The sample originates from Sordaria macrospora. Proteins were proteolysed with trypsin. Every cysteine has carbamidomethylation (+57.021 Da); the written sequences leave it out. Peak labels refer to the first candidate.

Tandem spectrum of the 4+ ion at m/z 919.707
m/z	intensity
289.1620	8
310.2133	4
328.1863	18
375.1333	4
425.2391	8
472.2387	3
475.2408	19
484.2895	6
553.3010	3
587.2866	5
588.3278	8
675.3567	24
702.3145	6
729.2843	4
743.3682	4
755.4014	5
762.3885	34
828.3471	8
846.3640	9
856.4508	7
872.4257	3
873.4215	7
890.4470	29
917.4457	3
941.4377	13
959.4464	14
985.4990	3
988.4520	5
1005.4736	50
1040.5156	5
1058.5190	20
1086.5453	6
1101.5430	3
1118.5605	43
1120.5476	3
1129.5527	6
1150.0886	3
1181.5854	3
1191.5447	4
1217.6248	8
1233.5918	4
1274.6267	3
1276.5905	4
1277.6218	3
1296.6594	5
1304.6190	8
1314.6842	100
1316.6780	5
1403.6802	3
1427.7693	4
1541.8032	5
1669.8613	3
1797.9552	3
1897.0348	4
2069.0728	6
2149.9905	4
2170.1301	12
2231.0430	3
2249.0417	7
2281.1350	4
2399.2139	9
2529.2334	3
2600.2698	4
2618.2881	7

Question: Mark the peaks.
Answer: y(2) +NR at 289.1620; y(3) +W at 475.2408; y(4) +L at 588.3278; y(5) +S at 675.3567; y(6) +S at 762.3885; y(7) +Q at 890.4470; y(8) +D at 1005.4736; y(9) +I at 1118.5605; y(10) +V at 1217.6248; y(11) +P at 1314.6842; y(12) +L at 1427.7693; y(13) +N at 1541.8032; y(14) +Q at 1669.8613; y(15) +K at 1797.9552; y(16) +V at 1897.0348; y(18) +GD at 2069.0728; y(19) +T at 2170.1301; y(20)++ +E at 1150.0886; y(23) +AM[+15.9949]T at 2618.2881; b(3) +VLD at 328.1863; b(5) +MQ at 587.2866; b(6) +D at 702.3145; b(8) +GS at 846.3640; b(9) +I at 959.4464; b(10) +V at 1058.5190; b(11) +A at 1129.5527; b(12) +M[+15.9949] at 1276.5905; b(21) at 2249.0417; y(8)-NH3 at 988.4520; y(9)-NH3 at 1101.5430; y(11)-H2O at 1296.6594; y(20)-H2O at 2281.1350; y(22)-H2O at 2529.2334; y(23)-H2O at 2600.2698; b(8)-H2O at 828.3471; b(9)-H2O at 941.4377; b(10)-H2O at 1040.5156; b(21)-H2O at 2231.0430; LPV internal at 310.2133; DMQ internal at 375.1333; PVID internal at 425.2391; KQNL internal at 484.2895; PVIDQ internal at 553.3010

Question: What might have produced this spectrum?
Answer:
1. VLDMQDGSIVAM[+15.9949]TETGDVKQNLPVIDQSSLWNR (confidence 99%)

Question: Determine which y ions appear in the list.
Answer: y2, y3, y4, y5, y6, y7, y8, y9, y10, y11, y12, y13, y14, y15, y16, y18, y19, y20 and y23.

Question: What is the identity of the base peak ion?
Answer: Identity of m/z 1314.6842: y(11) - the last 11 residues (PVIDQSSLWNR), charge 1+.

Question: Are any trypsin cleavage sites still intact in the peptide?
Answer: The missed-cleavage count is 1, with no cut after K19.